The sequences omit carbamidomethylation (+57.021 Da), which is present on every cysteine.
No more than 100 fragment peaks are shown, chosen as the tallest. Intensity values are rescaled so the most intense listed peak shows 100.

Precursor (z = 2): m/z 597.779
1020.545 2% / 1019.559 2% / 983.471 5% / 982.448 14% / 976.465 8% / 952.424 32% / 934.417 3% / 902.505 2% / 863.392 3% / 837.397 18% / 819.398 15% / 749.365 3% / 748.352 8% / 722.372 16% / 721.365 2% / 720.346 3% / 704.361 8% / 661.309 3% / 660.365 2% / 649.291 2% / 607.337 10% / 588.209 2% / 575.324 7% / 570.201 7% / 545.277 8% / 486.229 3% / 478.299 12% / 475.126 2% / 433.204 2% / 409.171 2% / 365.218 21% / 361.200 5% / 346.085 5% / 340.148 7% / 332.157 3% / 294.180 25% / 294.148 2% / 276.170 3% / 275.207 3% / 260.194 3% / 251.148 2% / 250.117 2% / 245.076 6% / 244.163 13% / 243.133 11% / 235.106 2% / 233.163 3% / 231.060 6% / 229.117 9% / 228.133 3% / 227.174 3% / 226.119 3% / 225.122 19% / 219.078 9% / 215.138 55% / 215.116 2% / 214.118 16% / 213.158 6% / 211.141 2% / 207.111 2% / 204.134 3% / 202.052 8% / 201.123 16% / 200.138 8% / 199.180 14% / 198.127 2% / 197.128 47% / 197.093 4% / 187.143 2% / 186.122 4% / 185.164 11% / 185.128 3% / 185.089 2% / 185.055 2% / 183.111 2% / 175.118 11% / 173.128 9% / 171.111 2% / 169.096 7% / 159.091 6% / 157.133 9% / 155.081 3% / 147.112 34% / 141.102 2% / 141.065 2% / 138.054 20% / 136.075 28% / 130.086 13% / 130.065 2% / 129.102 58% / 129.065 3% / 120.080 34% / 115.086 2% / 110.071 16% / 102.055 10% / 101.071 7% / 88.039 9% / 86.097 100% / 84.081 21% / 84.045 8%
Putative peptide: ELDDDELAFK
Estimated confidence: high, 99%
Molecular formula: C52H79N11O21 | Theoretical neutral mass: 1193.5452 Da | Explained intensity: 59% | Source protein: Translation machinery-associated protein 7 homolog (100114417, A0A7M7LUU0) | Location: 58-67 | Neutral mass: 1193.543 Da
Annotated peaks: 86.10 (imm(L/I)), 129.10 (y1-H2O), 215.14 (a2), 147.11 (y1), 120.08 (imm(F)), 952.42 (y8), 294.18 (y2), 84.08 (imm(K-NH3)), 365.22 (y3), 225.12 (b2-H2O), 837.40 (y7), 722.37 (y6), 201.12 (internal-LD-CO), 130.09 (y1-NH3), 478.30 (y4), 243.13 (b2), 102.06 (a1), 607.34 (y5), 157.13 (internal-LA-CO), 229.12 (internal-LD), 88.04 (imm(D)), 704.36 (y6-H2O), 84.05 (imm(E-H2O)), 340.15 (b3-H2O), 570.20 (b5-H2O), 231.06 (internal-DD), 245.08 (internal-DE), 346.09 (internal-DDD), 276.17 (y2-H2O), 934.42 (y8-H2O), 185.13 (internal-LA), 475.13 (internal-DDDE), 588.21 (b5)

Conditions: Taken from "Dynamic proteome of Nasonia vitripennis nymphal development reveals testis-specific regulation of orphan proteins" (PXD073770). Species of origin: Nasonia vitripennis. The enzyme used for digestion was trypsin. Note that the instrument was Q Exactive HF.